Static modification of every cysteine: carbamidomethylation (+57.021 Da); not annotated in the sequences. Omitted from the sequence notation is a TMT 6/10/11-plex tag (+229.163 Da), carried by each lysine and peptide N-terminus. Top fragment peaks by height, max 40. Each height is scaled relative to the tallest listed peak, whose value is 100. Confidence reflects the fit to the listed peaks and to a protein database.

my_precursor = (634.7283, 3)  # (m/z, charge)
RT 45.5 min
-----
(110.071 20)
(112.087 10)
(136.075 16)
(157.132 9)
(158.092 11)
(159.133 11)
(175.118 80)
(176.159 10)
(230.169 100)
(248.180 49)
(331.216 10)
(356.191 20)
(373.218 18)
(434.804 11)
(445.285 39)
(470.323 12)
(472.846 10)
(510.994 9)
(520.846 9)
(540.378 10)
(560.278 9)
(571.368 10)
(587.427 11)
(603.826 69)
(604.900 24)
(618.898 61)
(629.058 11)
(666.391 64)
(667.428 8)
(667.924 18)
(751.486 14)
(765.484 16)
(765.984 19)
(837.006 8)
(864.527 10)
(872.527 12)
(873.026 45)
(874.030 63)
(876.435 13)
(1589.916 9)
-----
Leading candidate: KKYEPPVPTR, probability 0.99
Chemical formula: C80[13C]12H151N18[15N]3O21 | Bond coverage: 6 of 9 | Taxon: Mus musculus | Residues whose order the peaks leave open: Y3-E4, P6-V7, P8-T9
Fragment annotation:
- 175.12: y1
- 373.22: y3
- 666.39: y6
- 587.43: b1
- 472.85: b2²⁺
- 618.90: b4²⁺
- 667.43: b5²⁺
- 765.48: b7²⁺
- 864.53: b9²⁺
- 158.09: y1-NH3
- 356.19: y3-NH3
- 629.06: parent-NH3³⁺
- 112.09: immonium R-NH3
- 136.08: immonium Y
- 230.17: cleaved tag
- 765.98: b7²⁺ 13C

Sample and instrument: Sample source (organism): Mus musculus. Experimental condition: material: CD4+ T cell blasts; extract: streptavidin affinity purification; mixed: p110δ-AviTag vs control pull-down, unstimulated vs TCR-stimulated. The peptides come from proteins digested with trypsin. Tandem mass spectra were obtained on Q Exactive Plus by means of HCD fragmentation.